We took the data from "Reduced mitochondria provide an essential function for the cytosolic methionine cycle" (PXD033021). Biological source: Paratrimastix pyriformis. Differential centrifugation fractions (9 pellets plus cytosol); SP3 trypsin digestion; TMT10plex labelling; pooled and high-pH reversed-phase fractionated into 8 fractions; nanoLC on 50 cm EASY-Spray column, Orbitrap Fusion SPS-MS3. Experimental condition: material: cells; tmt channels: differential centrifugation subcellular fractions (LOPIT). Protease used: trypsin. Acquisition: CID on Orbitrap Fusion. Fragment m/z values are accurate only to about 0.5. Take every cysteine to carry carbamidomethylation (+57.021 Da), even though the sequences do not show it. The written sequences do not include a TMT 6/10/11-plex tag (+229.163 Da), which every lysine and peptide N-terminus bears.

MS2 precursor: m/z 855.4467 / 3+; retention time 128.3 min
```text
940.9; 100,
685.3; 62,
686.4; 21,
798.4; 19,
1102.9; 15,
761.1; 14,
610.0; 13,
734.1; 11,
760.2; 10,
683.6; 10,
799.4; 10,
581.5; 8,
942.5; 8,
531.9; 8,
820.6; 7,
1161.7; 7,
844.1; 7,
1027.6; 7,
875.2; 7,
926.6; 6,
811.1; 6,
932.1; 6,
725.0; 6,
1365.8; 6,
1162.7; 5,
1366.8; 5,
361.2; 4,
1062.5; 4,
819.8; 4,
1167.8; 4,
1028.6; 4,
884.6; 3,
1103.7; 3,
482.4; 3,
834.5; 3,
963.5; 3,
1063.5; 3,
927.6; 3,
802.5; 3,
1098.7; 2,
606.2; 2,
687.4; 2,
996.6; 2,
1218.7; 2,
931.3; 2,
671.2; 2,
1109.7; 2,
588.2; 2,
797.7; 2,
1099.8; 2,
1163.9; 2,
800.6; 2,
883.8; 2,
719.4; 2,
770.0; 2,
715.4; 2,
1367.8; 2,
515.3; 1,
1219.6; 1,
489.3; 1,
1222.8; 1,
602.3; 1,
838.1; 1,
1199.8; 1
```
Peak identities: y3 361.2 | y6 685.3 | y7 798.4 | y8 926.6 | y9 1027.6 | y10 1098.7 | b5 834.5 | b6 963.5 | b7 1062.5 | b8 1161.7 | b9 1218.7 | b9++ 610.0 | b10 1365.8 | b10++ 683.6 | b11++ 734.1 | b15++ 940.9 | b18++ 1102.9 | b11-H2O++ 725.0 | b12-H2O++ 760.2 | b13-H2O++ 811.1 | y6 M+1 686.4 | y7 M+1 799.4 | y8 M+1 927.6 | y9 M+1 1028.6 | b7 M+1 1063.5 | y10 M+1 1099.8 | b8 M+1 1162.7 | b9 M+1 1219.6 | b10 M+1 1366.8
Top candidate: Q(deam)SPQYEVVGFTATQIPNIEGR
Assignment confidence: likely
Runners-up: QSPQ(deam)YEVVGFTATQIPNIEGR - long shot
Same sequence; the site is what is uncertain.
Protein: Cobalamin synthesis protein P47K (PAPYR_6463, A0ABQ8UME8) | Location: 586-606 | Taxon: Paratrimastix pyriformis | Precursor neutral mass: 2563.318 Da